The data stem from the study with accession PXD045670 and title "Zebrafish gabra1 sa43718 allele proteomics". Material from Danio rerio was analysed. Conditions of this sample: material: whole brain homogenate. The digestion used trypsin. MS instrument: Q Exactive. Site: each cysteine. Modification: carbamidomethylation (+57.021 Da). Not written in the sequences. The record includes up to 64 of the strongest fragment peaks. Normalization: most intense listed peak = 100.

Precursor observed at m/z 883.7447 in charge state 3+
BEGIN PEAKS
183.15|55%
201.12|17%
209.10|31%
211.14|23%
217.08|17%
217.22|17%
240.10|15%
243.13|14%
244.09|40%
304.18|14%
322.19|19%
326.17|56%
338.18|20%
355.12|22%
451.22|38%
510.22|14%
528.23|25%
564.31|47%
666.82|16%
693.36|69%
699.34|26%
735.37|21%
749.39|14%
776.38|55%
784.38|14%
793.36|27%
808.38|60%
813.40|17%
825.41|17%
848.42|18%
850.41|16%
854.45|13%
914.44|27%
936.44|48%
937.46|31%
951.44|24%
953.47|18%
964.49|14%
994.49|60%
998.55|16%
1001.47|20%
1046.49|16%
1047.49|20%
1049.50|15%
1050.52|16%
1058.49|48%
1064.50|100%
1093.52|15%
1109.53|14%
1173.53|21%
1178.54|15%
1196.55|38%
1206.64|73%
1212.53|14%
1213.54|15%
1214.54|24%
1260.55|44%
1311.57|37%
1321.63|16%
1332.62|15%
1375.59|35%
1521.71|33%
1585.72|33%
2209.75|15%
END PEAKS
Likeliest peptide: HAIELEDQQPLDSDGSTNTM(ox)LYR [very strong, 99%]
Modifications: oxidation on M20 | Elemental formula: C110H173N31O43S | Theoretical neutral mass: 2648.2024 Da | Matched intensity: 66% | Protein: Delta-1-pyrroline-5-carboxylate dehydrogenase, mitochondrial (aldh4a1, Q7SY23) | Residues: 169-191 | Protein's organism: Danio rerio | Measured neutral mass: 2648.212 Da | Order taken from the database: H1-A2, P10-L11, T19-L21, Y22-R23
Fragment ions: 1064.50 -> b9, 693.36 -> b6, 808.38 -> b7, 994.49 -> y9-64, 326.17 -> internal PLD, 183.15 -> internal PL-28, 1058.49 -> y9, 936.44 -> b8, 564.31 -> b5, 1260.55 -> y11, 244.09 -> internal DQ, 451.22 -> b4, 1196.55 -> y11-64, 1311.57 -> y12-64, 1375.59 -> y12, 1521.71 -> y14-64, 1585.72 -> y14, 209.10 -> b2, 793.36 -> y14^2, 914.44 -> y7, 699.34 -> y5, 528.23 -> internal PLDSD, 211.14 -> internal PL, 1173.53 -> y10, 1047.49 -> b9-17, 1001.47 -> y8, 338.18 -> y2, 322.19 -> b3, 813.40 -> y6, 1046.49 -> b9-18, 304.18 -> b3-18, 1212.53 -> y21-17^2, 243.13 -> internal IE, 749.39 -> y6-64